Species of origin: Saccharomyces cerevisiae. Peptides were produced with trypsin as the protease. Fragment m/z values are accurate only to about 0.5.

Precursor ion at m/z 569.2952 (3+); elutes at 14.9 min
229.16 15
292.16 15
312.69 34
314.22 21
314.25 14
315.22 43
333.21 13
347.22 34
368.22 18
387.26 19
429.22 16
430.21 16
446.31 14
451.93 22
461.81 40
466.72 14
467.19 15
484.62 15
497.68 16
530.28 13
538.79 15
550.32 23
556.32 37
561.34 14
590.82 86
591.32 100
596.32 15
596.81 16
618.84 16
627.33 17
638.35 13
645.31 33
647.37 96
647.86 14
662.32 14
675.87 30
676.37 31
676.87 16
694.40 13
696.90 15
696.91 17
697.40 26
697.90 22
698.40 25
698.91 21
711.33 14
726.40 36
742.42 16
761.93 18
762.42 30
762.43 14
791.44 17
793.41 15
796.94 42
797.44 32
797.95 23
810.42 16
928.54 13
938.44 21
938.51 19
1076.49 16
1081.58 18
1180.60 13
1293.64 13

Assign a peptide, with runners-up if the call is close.
LAEVITAEADGRFDAK (firm)

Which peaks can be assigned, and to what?
y3 +DAK 333.21, y6^2 +GRF 347.22, y11 1180.60, y11^2 590.82, y12 +I 1293.64, y12^2 647.37, y13^2 +V 696.91, y15^2 +AE 796.94, b3 +LAE 314.22, b6 +VIT 627.33, y6-NH3 676.37, y7-NH3 791.44

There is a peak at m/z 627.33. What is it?
m/z 627.33, ion b6, the first 6 residues (LAEVIT), charge 1+.

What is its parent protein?
ATP-dependent 6-phosphofructokinase subunit beta (PFK2, P16862), residues 832 to 847.